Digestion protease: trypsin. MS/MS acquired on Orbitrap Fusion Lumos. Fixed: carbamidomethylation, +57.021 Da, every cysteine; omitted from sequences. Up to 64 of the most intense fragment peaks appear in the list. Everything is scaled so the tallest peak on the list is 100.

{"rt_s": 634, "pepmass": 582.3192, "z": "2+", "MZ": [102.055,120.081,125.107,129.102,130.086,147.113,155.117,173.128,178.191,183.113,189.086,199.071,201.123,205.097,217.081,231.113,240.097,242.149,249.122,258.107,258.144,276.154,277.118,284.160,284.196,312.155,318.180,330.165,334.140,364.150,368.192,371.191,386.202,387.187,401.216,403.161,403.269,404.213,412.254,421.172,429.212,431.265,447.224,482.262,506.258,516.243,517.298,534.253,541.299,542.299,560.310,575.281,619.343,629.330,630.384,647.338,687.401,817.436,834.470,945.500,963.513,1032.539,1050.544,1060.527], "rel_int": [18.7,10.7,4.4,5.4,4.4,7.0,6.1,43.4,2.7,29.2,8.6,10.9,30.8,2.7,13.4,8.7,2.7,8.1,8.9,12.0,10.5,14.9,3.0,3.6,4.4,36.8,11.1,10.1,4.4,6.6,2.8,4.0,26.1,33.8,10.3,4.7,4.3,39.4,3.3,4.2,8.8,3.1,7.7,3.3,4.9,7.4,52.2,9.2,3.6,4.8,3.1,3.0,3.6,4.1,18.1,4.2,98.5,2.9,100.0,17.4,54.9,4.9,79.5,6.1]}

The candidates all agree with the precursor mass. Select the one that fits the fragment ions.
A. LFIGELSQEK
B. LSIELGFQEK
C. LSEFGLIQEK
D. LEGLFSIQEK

C, sequence LSEFGLIQEK. Count of matched b and y ions: 6 for A, 7 for B, 14 for C and 7 for D.

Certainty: 0.99
Identified fragments: imm E at 102.055 | imm F at 120.081 | y1-H2O at 129.102 | y1-NH3 at 130.086 | y1 at 147.113 | a2 at 173.128 | b2-H2O at 183.113 | int(SE-CO) at 189.086 | int(SE-H2O) at 199.071 | b2 at 201.123 | int(FG) at 205.097 | int(SE) at 217.081 | int(QE-H2O) at 240.097 | int(IQ) at 242.149 | int(EF-CO) at 249.122 | int(QE) at 258.107 | y2-H2O at 258.144 | y2 at 276.154 | int(EF) at 277.118 | int(GLI) at 284.196 | b3-H2O at 312.155 | int(FGL) at 318.180 | b3 at 330.165 | int(EFG) at 334.140 | int(SEF) at 364.150 | int(IQE) at 371.191 | y3-H2O at 386.202 | y3-NH3 at 387.187 | y3 at 404.213 | int(GLIQ) at 412.254 | int(SEFG) at 421.172 | int(FGLI) at 431.265 | int(EFGL) at 447.224 | y8^2+ at 482.262 | a5 at 506.258 | b5-H2O at 516.243 | y4 at 517.298 | b5 at 534.253 | a6 at 619.343 | b6-H2O at 629.330 | y5 at 630.384 | b6 at 647.338 | y6 at 687.401 | y7-NH3 at 817.436 | y7 at 834.470 | y8-H2O at 945.500 | y8 at 963.513 | y9-H2O at 1032.539 | y9 at 1050.544